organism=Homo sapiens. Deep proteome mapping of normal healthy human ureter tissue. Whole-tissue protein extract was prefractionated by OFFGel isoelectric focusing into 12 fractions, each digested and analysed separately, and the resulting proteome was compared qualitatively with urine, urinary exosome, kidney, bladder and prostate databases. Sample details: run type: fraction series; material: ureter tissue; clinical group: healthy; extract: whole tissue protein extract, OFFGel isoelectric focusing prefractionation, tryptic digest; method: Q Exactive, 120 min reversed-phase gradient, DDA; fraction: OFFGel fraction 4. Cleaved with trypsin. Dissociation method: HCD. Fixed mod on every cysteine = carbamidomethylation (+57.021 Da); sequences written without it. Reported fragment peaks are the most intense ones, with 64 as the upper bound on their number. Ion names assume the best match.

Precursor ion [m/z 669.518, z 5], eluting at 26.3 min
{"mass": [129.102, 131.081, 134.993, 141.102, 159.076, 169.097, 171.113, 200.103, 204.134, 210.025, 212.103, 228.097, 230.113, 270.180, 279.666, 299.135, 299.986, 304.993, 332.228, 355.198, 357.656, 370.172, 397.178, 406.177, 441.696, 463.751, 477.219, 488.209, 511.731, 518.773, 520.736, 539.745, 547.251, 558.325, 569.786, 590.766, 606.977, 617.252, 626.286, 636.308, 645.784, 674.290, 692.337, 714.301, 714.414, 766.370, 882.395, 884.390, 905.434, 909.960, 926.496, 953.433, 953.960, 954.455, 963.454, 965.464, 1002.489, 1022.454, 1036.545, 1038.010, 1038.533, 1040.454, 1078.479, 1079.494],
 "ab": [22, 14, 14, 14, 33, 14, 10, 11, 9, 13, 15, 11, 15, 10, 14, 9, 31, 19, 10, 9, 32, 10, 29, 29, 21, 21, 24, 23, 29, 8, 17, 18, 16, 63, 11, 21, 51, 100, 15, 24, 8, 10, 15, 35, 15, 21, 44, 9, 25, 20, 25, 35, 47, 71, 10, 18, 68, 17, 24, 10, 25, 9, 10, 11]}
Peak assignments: 204.134 y2, 332.228 y3, 558.325 y5, 279.666 y5++, 714.414 y7, 926.496 y9, 463.751 y9++, 905.434 y16++, 953.960 y17++, 636.308 y17+++, 1002.489 y18++, 1038.010 y19++, 692.337 y19+++, 488.209 b4, 617.252 b5, 714.301 b6, 357.656 b6++, 882.395 b8, 441.696 b8++, 953.433 b9, 477.219 b9++, 1040.454 b10, 520.736 b10++, 129.102 y1-H2O, 397.178 b7-H2O++, 1022.454 b10-H2O, 511.731 b10-H2O++, 547.251 b11-H2O++, 590.766 b12-H2O++, 626.286 b13-H2O++, 131.081 internal-AS-CO, 141.102 internal-PA-CO, 159.076 internal-AS, 169.097 internal-PA, 212.103 internal-AAS-H2O, 230.113 internal-AAS, 355.198 internal-PEK, 954.455 y17++ iso1
What it could be:
- RSEDEPPAASASAAPPPQRDEEEPDGVPEKGK	very high
Modified residues: none
Formula: C139H219N41O55
Monoisotopic mass: 3342.5600 Da
Share of listed intensity explained: 71%
Cleavages seen: 15 of 31
Protein match: PRKC apoptosis WT1 regulator protein (PAWR, Q96IZ0)
Organism: Homo sapiens
Stretches of unproven order: R1-D4, P7-A8, A11-A13, P17-E23, P24-D25, G26-V27, P28-E29, G31-K32